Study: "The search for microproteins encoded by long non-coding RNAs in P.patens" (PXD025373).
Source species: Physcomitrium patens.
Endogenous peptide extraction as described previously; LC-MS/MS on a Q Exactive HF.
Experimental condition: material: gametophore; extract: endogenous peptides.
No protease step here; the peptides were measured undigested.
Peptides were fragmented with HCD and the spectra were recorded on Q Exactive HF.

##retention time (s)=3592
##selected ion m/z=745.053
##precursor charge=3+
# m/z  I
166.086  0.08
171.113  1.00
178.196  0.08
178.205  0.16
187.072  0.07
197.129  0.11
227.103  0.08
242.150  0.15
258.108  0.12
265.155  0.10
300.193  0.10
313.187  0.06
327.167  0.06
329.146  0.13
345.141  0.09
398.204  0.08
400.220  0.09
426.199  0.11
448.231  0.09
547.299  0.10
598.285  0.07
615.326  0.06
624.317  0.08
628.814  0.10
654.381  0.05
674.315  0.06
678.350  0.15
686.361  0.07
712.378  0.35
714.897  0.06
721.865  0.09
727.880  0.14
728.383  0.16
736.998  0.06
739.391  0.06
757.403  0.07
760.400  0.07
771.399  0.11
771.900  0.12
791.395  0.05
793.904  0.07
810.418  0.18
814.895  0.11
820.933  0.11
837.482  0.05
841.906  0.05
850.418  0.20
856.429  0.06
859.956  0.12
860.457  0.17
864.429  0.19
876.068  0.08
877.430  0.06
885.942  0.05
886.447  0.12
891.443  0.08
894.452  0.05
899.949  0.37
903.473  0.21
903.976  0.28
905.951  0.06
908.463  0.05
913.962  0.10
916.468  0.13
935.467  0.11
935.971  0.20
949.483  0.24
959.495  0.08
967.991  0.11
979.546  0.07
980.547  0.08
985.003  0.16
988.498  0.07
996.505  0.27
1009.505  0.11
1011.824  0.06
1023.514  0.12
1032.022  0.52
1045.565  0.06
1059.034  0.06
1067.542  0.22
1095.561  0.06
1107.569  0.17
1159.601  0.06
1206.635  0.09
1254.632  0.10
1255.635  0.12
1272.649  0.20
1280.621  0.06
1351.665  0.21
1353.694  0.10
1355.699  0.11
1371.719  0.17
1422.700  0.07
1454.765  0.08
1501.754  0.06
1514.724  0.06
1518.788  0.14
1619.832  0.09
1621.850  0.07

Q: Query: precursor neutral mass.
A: Take the m/z, subtract 1.00728, multiply what remains by 3, and you get 2232.137 Da.

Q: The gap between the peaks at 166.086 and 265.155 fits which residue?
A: Taking the difference yields 99.069, in agreement with valine (V), residue mass 99.068.

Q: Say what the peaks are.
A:
166.086	y1 +F
265.155	y2 +V
615.326	y5 +HNV
712.378	y6 +P
916.468	y8 +GF
1272.649	y11 +NNK
1371.719	y12 +V
686.361	y12^2+
1518.788	y13 +F
1619.832	y14 +T
810.418	y14^2+
859.956	y15^2+ +V
903.473	y16^2+ +S
967.991	y17^2+ +E
996.505	y18^2+ +G
1032.022	y19^2+ +A
1067.542	y20^2+ +A
171.113	b2 +VA
242.150	b3 +A
935.467	b18^2+
985.003	b19^2+ +V
1501.754	y13-NH3
1023.514	y19-NH3^2+
1059.034	y20-NH3^2+
187.072	internal GE
258.108	internal AGE
313.187	internal NVV
329.146	internal AAGE
345.141	internal AGES
448.231	internal PHNV
547.299	internal PHNVV
860.457	y15^2+ isotope
903.976	y16^2+ isotope
935.971	b18^2+ isotope

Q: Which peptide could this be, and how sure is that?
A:
1. VAAGESVTFVNNKGFPHNVVF (99%)

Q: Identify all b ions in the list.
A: b2, b3, b18 and b19.

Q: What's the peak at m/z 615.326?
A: Identity of m/z 615.326: y5 - the last 5 residues (HNVVF), charge 1+.

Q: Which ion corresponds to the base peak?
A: m/z: 171.113 | Ion: b2 | Description: the first 2 residues (VA), charge 1+